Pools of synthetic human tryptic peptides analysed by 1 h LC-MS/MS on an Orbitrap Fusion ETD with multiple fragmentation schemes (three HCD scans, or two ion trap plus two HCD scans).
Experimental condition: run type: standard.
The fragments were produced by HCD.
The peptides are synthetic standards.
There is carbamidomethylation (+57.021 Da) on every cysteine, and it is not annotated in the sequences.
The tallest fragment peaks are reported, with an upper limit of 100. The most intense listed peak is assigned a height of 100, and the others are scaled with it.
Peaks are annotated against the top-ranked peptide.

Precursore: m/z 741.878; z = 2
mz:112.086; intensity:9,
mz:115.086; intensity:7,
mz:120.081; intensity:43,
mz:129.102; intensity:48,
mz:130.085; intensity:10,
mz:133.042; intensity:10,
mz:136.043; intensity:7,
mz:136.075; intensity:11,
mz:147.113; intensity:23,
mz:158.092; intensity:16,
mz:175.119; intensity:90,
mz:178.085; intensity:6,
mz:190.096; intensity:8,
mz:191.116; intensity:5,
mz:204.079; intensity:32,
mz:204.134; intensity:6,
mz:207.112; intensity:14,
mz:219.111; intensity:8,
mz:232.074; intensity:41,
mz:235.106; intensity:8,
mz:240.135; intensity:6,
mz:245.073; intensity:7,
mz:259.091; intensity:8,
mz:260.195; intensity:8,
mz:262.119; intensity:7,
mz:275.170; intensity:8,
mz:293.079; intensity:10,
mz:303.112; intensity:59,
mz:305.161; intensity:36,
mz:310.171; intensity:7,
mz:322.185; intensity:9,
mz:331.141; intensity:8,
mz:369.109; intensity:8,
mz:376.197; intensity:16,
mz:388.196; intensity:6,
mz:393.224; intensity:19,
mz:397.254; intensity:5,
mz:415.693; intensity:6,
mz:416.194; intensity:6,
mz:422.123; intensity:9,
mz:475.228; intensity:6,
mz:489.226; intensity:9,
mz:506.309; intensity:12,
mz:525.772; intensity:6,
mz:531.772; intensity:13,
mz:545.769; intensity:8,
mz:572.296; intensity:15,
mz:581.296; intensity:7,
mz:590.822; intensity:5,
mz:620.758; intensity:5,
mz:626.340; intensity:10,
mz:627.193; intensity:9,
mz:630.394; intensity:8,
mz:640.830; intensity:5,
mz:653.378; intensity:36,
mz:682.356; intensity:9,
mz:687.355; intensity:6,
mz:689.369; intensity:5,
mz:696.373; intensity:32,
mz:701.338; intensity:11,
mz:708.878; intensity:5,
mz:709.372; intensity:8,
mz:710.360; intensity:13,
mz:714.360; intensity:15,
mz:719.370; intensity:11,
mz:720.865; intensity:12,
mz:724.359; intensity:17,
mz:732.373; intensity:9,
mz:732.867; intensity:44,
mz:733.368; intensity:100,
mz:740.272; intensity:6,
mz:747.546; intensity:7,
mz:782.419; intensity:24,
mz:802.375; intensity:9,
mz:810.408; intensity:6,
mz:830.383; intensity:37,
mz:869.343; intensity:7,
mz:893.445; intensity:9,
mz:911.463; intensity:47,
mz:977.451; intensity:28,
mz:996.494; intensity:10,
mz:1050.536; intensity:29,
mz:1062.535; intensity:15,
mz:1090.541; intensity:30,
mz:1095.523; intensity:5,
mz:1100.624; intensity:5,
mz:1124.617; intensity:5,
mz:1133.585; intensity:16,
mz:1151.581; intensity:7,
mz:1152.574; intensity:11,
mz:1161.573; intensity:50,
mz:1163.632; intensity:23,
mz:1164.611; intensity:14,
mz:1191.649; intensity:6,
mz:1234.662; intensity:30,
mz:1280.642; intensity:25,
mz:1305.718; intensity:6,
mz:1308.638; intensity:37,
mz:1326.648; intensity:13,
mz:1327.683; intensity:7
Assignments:
  175.119 y1+
  322.185 y2+
  393.224 y3+
  506.309 y4+
  653.378 y5+
  782.419 y6+
  911.463 y7+
  590.822 y9++
  626.340 y10++
  232.074 b2+
  303.112 b3+
  416.194 b4+
  572.296 b5+
  701.338 b6+
  830.383 b7+
  415.693 b7++
  977.451 b8+
  489.226 b8++
  1090.541 b9+
  545.769 b9++
  1161.573 b10+
  581.296 b10++
  1308.638 b11+
  158.092 y1-NH3+
  305.161 y2-NH3+
  376.197 y3-NH3+
  893.445 y7-H2O+
  1050.536 y8-NH3+
  525.772 y8-NH3++
  1163.632 y9-NH3+
  1234.662 y10-NH3+
  133.042 a1+
  204.079 a2+
  1062.535 a9+
  1280.642 a11+
  732.867 prec-H2O++
  733.368 prec-NH3++
  191.116 int. AF-CO
  219.111 int. AF
  259.091 int. EE
  112.086 Imm-R-NH3
  120.081 Imm-F
Top hit: CAALREEFLAFR (confident, 99%)
Molecular formula: C66H103N19O18S | Theoretical neutral mass: 1481.7449 Da | Share of listed intensity explained: 65% | Cleavages seen: 10 of 11